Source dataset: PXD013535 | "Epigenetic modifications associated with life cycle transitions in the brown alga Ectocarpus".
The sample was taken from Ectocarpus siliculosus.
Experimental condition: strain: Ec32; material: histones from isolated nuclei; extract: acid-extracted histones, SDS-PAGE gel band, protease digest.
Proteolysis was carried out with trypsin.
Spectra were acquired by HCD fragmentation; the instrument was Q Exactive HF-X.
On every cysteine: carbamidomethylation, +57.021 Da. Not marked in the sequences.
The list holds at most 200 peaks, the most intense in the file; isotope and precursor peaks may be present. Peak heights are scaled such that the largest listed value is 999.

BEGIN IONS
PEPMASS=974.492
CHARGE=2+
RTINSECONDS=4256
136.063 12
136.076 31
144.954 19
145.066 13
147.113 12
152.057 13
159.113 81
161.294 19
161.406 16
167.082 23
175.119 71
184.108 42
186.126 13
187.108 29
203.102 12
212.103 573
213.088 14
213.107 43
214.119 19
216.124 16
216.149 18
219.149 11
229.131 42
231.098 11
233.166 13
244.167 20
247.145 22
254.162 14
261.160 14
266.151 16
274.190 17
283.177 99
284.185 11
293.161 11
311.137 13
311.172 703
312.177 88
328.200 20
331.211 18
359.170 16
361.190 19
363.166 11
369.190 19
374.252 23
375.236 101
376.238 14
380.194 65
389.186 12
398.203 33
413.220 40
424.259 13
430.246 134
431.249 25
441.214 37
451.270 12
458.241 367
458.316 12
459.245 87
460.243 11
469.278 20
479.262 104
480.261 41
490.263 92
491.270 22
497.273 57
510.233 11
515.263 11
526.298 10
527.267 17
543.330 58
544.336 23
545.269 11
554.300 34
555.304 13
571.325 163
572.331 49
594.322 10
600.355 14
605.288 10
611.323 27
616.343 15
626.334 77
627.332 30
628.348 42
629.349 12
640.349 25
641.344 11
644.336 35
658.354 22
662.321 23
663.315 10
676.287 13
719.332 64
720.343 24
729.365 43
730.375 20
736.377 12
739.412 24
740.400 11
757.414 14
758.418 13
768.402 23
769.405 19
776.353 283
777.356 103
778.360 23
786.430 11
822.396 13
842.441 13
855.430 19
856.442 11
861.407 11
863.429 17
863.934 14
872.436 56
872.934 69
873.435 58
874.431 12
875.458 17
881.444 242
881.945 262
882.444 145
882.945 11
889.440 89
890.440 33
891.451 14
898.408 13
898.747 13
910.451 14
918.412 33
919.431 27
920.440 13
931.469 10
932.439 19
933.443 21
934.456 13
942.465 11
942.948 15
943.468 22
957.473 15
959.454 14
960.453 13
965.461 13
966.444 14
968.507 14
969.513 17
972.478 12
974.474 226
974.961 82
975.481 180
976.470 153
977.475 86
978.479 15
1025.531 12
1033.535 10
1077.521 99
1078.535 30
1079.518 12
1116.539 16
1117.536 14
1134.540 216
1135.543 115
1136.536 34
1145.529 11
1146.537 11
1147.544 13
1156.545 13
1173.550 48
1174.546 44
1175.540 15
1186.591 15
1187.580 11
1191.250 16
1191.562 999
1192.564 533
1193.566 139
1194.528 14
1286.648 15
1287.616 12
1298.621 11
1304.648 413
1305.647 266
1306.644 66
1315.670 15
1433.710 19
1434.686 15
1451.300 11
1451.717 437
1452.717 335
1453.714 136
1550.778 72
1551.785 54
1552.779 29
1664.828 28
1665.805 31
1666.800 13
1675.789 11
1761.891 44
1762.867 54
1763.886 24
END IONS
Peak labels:
- y13, 1191.562
- internal VPN, 311.172
- internal PN, 212.103
- y13 M+1, 1192.564
- y15, 1451.717
- y14, 1304.648
- internal PNVF, 458.241
- y15 M+1, 1452.717
- y8, 776.353
- y14 M+1, 1305.647
- y18^2+ M+1, 881.945
- y18^2+, 881.444
- y12, 1134.540
- internal PNVFI, 571.325
- y10, 976.470
- y18^2+ M+2, 882.444
- y13 M+2, 1193.566
- y15 M+2, 1453.714
- y12 M+1, 1135.543
- b5-H2O, 479.262
- y8 M+1, 777.356
- y3, 375.236
- y11, 1077.521
- y4, 490.263
- y9, 889.440
- internal VPN M+1, 312.177
- internal PNVF M+1, 459.245
- y10 M+1, 977.475
- a2, 159.113
- b6-H2O, 626.334
- y16, 1550.778
- y1, 175.119
- y18-NH3^2+, 872.934
- y14 M+2, 1306.644
- b4-H2O, 380.194
- y7, 719.332
- y18-NH3^2+ M+1, 873.435
- b5, 497.273
- y18-H2O^2+, 872.436
- y16 M+1, 1551.785
- internal PNVFI M+1, 572.331
- y13-H2O, 1173.550
- y18, 1761.891
- y13-H2O M+1, 1174.546
- internal PN M+1, 213.107
- internal PN-CO, 184.108
- internal PNVFIG, 628.348
- b6, 644.336
- y12 M+2, 1136.536
- y9 M+1, 890.440
- b4, 398.203
- b6-H2O M+1, 627.332
- b2, 187.108
- y16 M+2, 1552.779
- y17, 1664.828
- b7-H2O, 739.412
- y8 M+2, 778.360
- internal VF, 247.145
- y4 M+1, 491.270
- a5, 469.278
- y15-H2O, 1433.710
- internal NV, 214.119
- internal NVF, 361.190
- y2, 274.190
- y12-H2O, 1116.539
- b3-H2O, 266.151
- y10 M+2, 978.479
- a6, 616.343
- y13-H2O M+2, 1175.540
- y15-NH3, 1434.686
- y3 M+1, 376.238
- internal FI, 261.160
- y9 M+2, 891.451
- y12-H2O M+1, 1117.536
- y10-NH3, 959.454
- internal FI-CO, 233.166
- y10-NH3 M+1, 960.453
- internal NV-CO, 186.126
- y14-NH3, 1287.616
- internal PNVFIG M+1, 629.349
- y18^2+ M+3, 882.945
- internal VF-CO, 219.149
- internal PNVF M+2, 460.243
- b7-NH3, 740.400
- y5, 605.288
Peptide: SVPNVFIGGTSIGGGDDTVR
Confidence: almost certain, 99%
Close rivals: nothing close
PTMs: none; Molecular formula: C83H134N24O30; Calculated monoisotopic mass: 1946.9698 Da; Bond coverage: 17 of 19; Protein: Glutaredoxin (GRX, D8LC00); Location: 68-87; Order not shown by the fragments: S1-V2